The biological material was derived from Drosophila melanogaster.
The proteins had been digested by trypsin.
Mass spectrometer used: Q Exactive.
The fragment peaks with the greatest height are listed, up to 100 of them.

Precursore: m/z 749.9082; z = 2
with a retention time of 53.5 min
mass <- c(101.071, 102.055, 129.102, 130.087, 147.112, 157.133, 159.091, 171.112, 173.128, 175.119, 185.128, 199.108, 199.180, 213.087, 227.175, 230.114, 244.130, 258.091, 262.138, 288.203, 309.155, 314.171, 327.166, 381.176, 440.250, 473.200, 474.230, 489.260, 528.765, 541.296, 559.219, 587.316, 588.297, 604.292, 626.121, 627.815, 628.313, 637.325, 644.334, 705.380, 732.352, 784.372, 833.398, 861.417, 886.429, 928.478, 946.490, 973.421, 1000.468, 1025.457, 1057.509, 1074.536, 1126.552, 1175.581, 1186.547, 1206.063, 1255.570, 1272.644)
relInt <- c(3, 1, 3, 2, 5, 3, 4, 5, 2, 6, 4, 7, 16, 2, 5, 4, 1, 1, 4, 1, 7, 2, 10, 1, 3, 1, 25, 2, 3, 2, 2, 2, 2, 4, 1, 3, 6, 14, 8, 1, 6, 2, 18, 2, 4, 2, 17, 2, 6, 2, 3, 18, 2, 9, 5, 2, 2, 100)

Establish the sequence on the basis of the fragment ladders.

With m/z 749.9082 and charge 2+, the precursor has a neutral mass of 1497.802 Da.

Reading the y ions from the C-terminus, with water plus a proton (19.018) as the start:
y1 147.112: +128.094 = K
y2 262.138: +115.026 = D
y4 489.260: +227.122 = a mass that would fit A + R, or L/I + N, or Q + V
y5 604.292: +115.032 = D
y6 732.352: +128.060 = Q
y7 833.398: +101.046 = T
y8 946.490: +113.092 = L/I
y9 1074.536: +128.046 = Q
y10 1175.581: +101.045 = T
y11 1272.644: +97.063 = P
From the end of the y ladder to the whole peptide (MH+): 226.17 = possibly L/I + L/I

The steps fix (226.17 Da)PTQLTQD(227.122 Da)DK, where a mass stands for residues that they leave open. Any L could be I.

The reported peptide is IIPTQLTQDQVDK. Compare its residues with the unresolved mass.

The gap of 226.17 is II, calculated 226.168.
The gap of 227.122 is QV, calculated 227.127.
Whole peptide: calculated 1497.804 Da, measured 1497.802.

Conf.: 0.99
Identified fragments: 1272.644 y11, 833.398 y7, 1074.536 y9, 946.490 y8, 199.180 a2, 327.166 internal-PTQ, 1175.581 y10, 309.155 internal-PTQ-H2O, 199.108 internal-PT, 628.313 y11-NH3++, 732.352 y6, 171.112 internal-PT-CO, 227.175 b2, 147.112 y1, 262.138 y2, 230.114 internal-TQ, 604.292 y5, 440.250 internal-IPTQ, 101.071 Imm-Q, 627.815 y11-H2O++, 129.102 y1-H2O, 528.765 y9-H2O++, 1057.509 y9-NH3, 588.297 y10++, 489.260 y4, 130.087 y1-NH3, 541.296 internal-PTQLT, 928.478 y8-H2O, 244.130 y2-H2O, 473.200 internal-TQDQ